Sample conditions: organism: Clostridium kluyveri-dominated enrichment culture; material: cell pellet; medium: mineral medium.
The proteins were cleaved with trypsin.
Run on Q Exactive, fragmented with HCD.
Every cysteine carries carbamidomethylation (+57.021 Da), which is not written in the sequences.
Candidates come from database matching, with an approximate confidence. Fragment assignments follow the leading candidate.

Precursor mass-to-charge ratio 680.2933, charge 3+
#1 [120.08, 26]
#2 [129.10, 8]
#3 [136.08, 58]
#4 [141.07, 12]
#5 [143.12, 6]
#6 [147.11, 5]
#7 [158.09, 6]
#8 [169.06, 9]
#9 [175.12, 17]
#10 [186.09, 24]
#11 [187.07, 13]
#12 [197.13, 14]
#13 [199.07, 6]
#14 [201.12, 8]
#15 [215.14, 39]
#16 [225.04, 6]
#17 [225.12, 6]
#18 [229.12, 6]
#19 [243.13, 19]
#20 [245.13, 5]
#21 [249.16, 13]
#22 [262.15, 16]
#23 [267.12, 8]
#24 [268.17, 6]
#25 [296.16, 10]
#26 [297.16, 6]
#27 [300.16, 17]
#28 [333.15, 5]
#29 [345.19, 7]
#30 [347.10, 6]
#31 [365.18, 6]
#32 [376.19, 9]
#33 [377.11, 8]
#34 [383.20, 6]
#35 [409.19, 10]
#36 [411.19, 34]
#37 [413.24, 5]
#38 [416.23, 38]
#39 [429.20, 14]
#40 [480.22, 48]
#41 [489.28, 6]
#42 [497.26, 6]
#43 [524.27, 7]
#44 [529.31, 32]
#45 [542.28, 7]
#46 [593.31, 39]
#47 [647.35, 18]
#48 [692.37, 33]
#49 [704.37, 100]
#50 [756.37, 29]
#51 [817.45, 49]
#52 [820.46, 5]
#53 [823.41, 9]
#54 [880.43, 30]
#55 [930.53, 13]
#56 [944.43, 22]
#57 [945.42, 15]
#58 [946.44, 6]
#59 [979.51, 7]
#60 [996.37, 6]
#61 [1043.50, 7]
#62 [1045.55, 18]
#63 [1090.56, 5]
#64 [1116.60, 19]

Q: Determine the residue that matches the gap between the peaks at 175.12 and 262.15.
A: A residue mass of 87.03, that of serine (S), matches the observed gap of 87.03.

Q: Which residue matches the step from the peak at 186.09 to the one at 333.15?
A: Observed difference: 147.06. Matching residue: phenylalanine (F). Residue mass: 147.07.

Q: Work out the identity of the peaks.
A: 120.08: immonium F; 136.08: immonium Y; 158.09: a2; 169.06: b2-NH3; 175.12: y1; 186.09: b2; 245.13: y2-NH3; 262.15: y2; 297.16: y5++; 333.15: b3; 345.19: y3-CH4SO; 347.10: int. GEC; 377.11: int. ECS; 409.19: y3; 416.23: y4-CH4SO; 480.22: y4; 529.31: y5-CH4SO; 593.31: y5; 692.37: y6-CH4SO; 756.37: y6; 823.41: y7-CH4SO; 880.43: y8-CH4SO; 944.43: y8; 979.51: y9-CH4SO; 996.37: b9; 1043.50: y9

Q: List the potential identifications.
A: ANFTGECSEVGMYLAM[+15.9949]SR
P(correct): 0.99
Likely co-fragmented peptide: ELADLLGGTIGGSR, charge 2, m/z 679.87; its peaks: 243.13: b2; 376.19: y4; 429.20: b4; 489.28: y5; 542.28: b5; 647.35: y7; 704.37: y8; 817.45: y9; 930.53: y10; 1116.60: y12